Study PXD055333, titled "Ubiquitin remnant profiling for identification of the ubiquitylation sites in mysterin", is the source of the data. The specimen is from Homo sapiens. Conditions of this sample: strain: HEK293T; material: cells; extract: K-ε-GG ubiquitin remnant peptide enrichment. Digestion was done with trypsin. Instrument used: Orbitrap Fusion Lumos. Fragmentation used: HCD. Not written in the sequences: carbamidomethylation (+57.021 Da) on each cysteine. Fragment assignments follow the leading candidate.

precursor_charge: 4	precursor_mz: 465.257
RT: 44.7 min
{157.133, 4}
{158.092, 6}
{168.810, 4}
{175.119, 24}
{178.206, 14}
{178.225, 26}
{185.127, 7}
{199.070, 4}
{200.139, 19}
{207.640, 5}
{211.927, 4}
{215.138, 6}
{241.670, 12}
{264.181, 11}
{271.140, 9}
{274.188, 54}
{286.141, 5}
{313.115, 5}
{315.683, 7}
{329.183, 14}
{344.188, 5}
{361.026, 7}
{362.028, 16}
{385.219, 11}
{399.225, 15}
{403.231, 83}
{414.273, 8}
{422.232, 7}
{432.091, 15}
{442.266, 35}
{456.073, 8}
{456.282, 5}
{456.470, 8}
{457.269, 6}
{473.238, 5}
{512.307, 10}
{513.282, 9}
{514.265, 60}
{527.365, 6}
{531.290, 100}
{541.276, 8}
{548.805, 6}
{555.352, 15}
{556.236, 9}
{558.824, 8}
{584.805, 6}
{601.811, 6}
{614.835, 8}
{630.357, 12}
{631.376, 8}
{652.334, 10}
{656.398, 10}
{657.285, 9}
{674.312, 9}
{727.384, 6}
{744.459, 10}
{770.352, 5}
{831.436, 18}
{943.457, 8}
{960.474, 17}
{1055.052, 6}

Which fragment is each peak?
{"175.119": "y(1) +R", "274.188": "y(2) +V", "403.231": "y(3) +E", "531.290": "y(4) +Q", "630.357": "y(5) +V", "315.683": "y(5) 2+", "831.436": "y(7) +SN", "960.474": "y(8) +E", "601.811": "y(9) 2+ +K(+114.04)", "652.334": "y(10) 2+ +T", "200.139": "b(2) +AK", "329.183": "b(3) +E", "442.266": "b(4) +I", "555.352": "b(5) +L", "656.398": "b(6) +T", "614.835": "b(10) 2+", "158.092": "y(1)-NH3", "385.219": "y(3)-H2O", "513.282": "y(4)-H2O", "514.265": "y(4)-NH3", "943.457": "y(8)-NH3", "548.805": "b(9)-H2O 2+", "414.273": "a(4)", "215.138": "int. LT", "457.269": "int. EILT", "473.238": "int. TK(+114.04)E"}

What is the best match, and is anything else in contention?
- AKEILTK(+114.04)ESNVQEVR (very strong)